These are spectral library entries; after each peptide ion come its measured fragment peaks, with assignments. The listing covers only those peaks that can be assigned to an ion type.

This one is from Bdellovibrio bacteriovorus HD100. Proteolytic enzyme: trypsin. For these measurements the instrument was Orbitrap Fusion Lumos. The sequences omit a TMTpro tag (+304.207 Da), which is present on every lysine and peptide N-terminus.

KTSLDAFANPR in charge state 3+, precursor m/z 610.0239
```
255.145 = 0.31 y2-17
272.171 = 0.19 y2
305.214 = 0.14 cleaved tag
369.187 = 0.15 y3-17
369.261 = 0.14 b1(2+)
419.781 = 0.07 b2(2+)
457.249 = 0.10 y4
577.357 = 0.45 b5(2+)
612.874 = 0.25 b6(2+)
675.355 = 1.00 y6
686.408 = 0.27 b7(2+)
721.928 = 0.19 b8(2+)
778.949 = 0.09 b9(2+)
790.383 = 0.17 y7
990.497 = 0.13 y9
1091.544 = 0.22 y10
1092.548 = 0.24 y10 13C
```
Confidence: 0.99

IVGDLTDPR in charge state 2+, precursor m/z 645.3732
```
175.119 = 0.07 y1
254.162 = 0.03 y2-18
255.145 = 0.05 y2-17
272.171 = 1.00 y2
305.215 = 0.02 cleaved tag
390.303 = 0.03 a1
418.299 = 0.11 b1
517.366 = 0.05 b2
601.329 = 0.02 y5
689.415 = 0.09 b4
802.498 = 0.02 b5
903.550 = 0.02 b6
1018.574 = 0.19 b7
```
Confidence: 0.99

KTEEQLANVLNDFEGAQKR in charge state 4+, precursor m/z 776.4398
```
432.273 = 0.28 y5(2+)
484.307 = 0.21 b3(2+)
548.827 = 0.34 b4(2+)
570.327 = 0.69 y7(2+)
612.856 = 0.70 b5(2+)
627.837 = 0.20 y8(2+)
669.399 = 0.56 b6(2+)
684.862 = 0.18 y9(2+)
704.917 = 0.68 b7(2+)
761.939 = 1.00 b8(2+)
772.183 = 0.37 prec-17(4+)
811.473 = 0.35 b9(2+)
847.959 = 0.22 y12(2+)
863.535 = 0.14 y5
883.474 = 0.21 y13(2+)
1368.715 = 0.21 y9
1481.784 = 0.14 y10
```
Confidence: 0.99

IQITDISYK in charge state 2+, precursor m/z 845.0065
```
305.215 = 0.59 cleaved tag
390.306 = 0.39 a1
418.298 = 1.00 b1
451.318 = 0.96 y1
546.357 = 0.39 b2
614.384 = 0.29 y2
659.439 = 0.40 b3
701.414 = 0.32 y3
814.495 = 0.33 y4
836.496 = 0.19 prec-17(2+)
875.514 = 0.58 b5
988.604 = 0.27 b6
1075.624 = 0.17 b7
1221.674 = 0.17 b8-17
1271.710 = 0.20 y8
1272.719 = 0.29 y8 13C
```
Confidence: 0.99

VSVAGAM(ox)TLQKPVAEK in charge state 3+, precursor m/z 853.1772
```
305.214 = 0.16 cleaved tag
376.288 = 0.14 a1
404.283 = 0.30 b1
451.319 = 0.19 y1
491.315 = 0.15 b2
562.389 = 0.08 a3
572.373 = 0.05 b3-18
580.363 = 0.18 y2
590.385 = 0.14 b3
640.415 = 0.07 y6(2+)
651.399 = 0.24 y3
661.420 = 0.17 b4
704.449 = 0.05 y7(2+)
718.445 = 0.09 b5
750.465 = 0.05 y4
760.985 = 0.06 y8(2+)
761.486 = 0.08 a6
789.478 = 0.15 b6
831.845 = 0.37 prec-64(3+)
832.179 = 1.00 prec-64(3+) 13C
847.520 = 0.86 y5
936.514 = 0.04 b7
973.561 = 0.04 b8-64
1086.649 = 0.03 b9-64
1214.706 = 0.07 b10-64
1407.879 = 0.04 y7
```
Confidence: 0.99